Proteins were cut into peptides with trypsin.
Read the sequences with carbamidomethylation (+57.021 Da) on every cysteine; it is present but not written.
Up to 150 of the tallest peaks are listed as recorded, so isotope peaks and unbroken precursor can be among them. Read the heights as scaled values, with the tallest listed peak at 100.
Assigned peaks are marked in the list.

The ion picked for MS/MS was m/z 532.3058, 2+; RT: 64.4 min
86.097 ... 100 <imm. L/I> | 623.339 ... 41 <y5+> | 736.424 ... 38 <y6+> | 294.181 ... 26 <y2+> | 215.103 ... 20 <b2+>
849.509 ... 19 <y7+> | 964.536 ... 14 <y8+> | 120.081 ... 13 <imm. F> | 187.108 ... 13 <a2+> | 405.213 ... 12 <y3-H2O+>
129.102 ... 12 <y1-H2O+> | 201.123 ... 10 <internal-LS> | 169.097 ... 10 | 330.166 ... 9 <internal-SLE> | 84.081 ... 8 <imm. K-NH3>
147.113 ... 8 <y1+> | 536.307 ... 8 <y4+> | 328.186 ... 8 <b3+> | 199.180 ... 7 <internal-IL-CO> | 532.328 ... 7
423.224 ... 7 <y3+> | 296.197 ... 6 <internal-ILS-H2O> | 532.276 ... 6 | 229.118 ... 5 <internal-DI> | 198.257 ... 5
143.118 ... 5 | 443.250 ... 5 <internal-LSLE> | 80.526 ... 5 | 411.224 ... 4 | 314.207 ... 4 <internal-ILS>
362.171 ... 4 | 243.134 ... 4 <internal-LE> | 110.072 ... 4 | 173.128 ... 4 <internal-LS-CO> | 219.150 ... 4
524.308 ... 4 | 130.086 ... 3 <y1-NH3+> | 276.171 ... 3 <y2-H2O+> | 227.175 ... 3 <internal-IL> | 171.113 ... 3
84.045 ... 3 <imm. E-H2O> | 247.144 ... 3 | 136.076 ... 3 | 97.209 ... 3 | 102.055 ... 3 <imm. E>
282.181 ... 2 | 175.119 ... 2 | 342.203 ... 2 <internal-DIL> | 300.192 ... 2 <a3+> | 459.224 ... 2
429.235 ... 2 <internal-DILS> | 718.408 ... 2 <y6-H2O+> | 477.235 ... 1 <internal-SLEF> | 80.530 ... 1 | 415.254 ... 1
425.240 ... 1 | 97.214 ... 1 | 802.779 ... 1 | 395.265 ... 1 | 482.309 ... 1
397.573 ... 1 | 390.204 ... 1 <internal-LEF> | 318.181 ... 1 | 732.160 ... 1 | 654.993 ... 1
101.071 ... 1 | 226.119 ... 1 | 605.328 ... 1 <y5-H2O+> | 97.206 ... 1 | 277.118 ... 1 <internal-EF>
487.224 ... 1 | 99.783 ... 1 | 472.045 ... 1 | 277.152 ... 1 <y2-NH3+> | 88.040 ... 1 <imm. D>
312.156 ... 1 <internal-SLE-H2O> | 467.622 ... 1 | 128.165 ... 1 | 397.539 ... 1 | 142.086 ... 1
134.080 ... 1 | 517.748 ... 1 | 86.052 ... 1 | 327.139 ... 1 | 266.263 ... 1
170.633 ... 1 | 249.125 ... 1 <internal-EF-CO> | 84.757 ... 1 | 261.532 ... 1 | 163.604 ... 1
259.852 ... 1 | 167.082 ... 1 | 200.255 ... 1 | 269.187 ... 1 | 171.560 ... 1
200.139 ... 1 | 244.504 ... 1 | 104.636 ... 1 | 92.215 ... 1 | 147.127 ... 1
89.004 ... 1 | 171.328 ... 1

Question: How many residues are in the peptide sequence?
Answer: It has 9 residues.

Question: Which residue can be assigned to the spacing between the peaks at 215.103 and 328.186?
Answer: Difference 113.083, in line with leucine or isoleucine (L/I) (residue mass 113.084).

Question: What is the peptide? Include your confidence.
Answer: VDILSLEFK 0.99

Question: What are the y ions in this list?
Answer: y1, y2, y3, y4, y5, y6, y7 and y8.

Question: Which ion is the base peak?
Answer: The ion observed at m/z 86.097 is imm. L/I. It represents the immonium ion of leucine or isoleucine.